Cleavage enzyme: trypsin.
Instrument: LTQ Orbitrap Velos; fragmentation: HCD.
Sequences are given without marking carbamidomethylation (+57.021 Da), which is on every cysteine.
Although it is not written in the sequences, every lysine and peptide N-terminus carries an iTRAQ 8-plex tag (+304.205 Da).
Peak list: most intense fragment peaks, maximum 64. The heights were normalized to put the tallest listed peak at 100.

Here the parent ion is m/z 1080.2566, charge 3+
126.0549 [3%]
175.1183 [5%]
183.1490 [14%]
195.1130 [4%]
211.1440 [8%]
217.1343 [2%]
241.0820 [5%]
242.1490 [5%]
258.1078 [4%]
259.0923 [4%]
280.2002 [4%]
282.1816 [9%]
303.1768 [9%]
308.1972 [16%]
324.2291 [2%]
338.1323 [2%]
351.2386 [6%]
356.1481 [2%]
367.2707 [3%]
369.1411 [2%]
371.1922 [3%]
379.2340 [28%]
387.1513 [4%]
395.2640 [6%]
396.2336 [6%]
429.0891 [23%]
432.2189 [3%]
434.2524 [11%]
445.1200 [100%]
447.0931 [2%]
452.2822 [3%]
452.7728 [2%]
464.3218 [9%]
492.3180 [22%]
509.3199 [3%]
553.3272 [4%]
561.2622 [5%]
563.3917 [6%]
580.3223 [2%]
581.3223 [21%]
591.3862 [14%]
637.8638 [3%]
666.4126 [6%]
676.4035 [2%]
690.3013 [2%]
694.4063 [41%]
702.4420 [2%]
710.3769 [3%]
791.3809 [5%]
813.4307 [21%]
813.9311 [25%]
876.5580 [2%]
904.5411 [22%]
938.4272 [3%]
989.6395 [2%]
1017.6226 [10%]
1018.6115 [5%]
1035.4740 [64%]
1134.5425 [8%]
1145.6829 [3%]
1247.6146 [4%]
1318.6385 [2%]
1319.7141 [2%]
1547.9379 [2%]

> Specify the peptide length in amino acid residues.
The peptide has 25 residues.

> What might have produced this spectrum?
EFLPILQEEPLPPLALVPFTEEEQR
Assignment confidence: almost certain, 99%

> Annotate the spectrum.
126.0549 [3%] ?
175.1183 [5%] y_1
183.1490 [14%] LP-CO internal
195.1130 [4%] PP internal
211.1440 [8%] LP internal
217.1343 [2%] ?
241.0820 [5%] EE-H2O internal
242.1490 [5%] LQ internal
258.1078 [4%] QE internal
259.0923 [4%] EE internal
280.2002 [4%] ?
282.1816 [9%] PLA internal
303.1768 [9%] y_2
308.1972 [16%] PLP internal
324.2291 [2%] LPI internal
338.1323 [2%] EEP-H2O internal
351.2386 [6%] ?
356.1481 [2%] EEP internal
367.2707 [3%] ?
369.1411 [2%] QEE-H2O internal
371.1922 [3%] LQE internal
379.2340 [28%] PPLA internal
387.1513 [4%] QEE internal
395.2640 [6%] PLAL internal
396.2336 [6%] ?
429.0891 [23%] ?
432.2189 [3%] y_3
434.2524 [11%] b_1
445.1200 [100%] ?
447.0931 [2%] ?
452.2822 [3%] PILQ internal
452.7728 [2%] ?
464.3218 [9%] ?
492.3180 [22%] PPLAL internal
509.3199 [3%] ?
553.3272 [4%] a_2
561.2622 [5%] y_4
563.3917 [6%] ?
580.3223 [2%] ?
581.3223 [21%] b_2
591.3862 [14%] PPLALV internal
637.8638 [3%] ?
666.4126 [6%] a_3
676.4035 [2%] b_3-H2O
690.3013 [2%] y_5
694.4063 [41%] b_3
702.4420 [2%] ?
710.3769 [3%] PILQEE internal
791.3809 [5%] ?
813.4307 [21%] y_14++
813.9311 [25%] y_14++ 13C
876.5580 [2%] a_5
904.5411 [22%] b_5
938.4272 [3%] y_7
989.6395 [2%] a_6
1017.6226 [10%] b_6
1018.6115 [5%] b_6 13C
1035.4740 [64%] y_8
1134.5425 [8%] y_9
1145.6829 [3%] b_7
1247.6146 [4%] y_10
1318.6385 [2%] ?
1319.7141 [2%] ?
1547.9379 [2%] ?

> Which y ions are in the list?
y1, y2, y3, y4, y5, y7, y8, y9, y10 and y14.

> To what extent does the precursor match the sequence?
0.0 ppm, based on a calculated m/z of 1080.2566.

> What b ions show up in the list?
b1, b2, b3, b5, b6 and b7.